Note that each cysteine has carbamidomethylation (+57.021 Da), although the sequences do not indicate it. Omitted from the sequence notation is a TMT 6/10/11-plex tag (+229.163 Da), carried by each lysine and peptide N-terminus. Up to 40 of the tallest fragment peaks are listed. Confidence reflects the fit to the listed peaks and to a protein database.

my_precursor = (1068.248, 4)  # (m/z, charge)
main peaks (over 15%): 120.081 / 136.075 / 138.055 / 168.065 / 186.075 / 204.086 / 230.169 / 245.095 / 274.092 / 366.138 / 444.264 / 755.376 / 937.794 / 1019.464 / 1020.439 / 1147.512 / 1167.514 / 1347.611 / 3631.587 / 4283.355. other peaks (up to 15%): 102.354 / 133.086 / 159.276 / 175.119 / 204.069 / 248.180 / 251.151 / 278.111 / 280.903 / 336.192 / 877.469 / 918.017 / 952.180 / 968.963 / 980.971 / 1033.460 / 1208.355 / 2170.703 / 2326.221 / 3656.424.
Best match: VN(+0.98)GECTEFPM(+15.99)VFDKTEEDGVYSLNYDGYNVFR
ID confidence: 80%
Not ruled out: VN(+0.98)GECTEFP(+15.99)MVFDKTEEDGVYSLNYDGYNVFR (5%)
Source protein: Major allergen Equ c 1 (Q95182)
Position in protein: 79-110
Species: Equus caballus
Measured neutral mass: 4268.963 Da
Marked peaks for the first candidate:
- 120.081: imm F
- 136.075: imm Y
- 175.119: y1
- 230.169: intact tag
- 444.264: b2
- 755.376: y6
- 1020.439: b7
- 1033.460: y8
- 1147.512: y9
- 1167.514: b8
- 1347.611: y11

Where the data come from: Sample organism: Equus caballus. Sample conditions: material: saliva; mixed conditions: acute abdominal disease and healthy horses with pooled internal standard. The peptides come from proteins digested with trypsin. Mass spectrometer: Q Exactive Plus.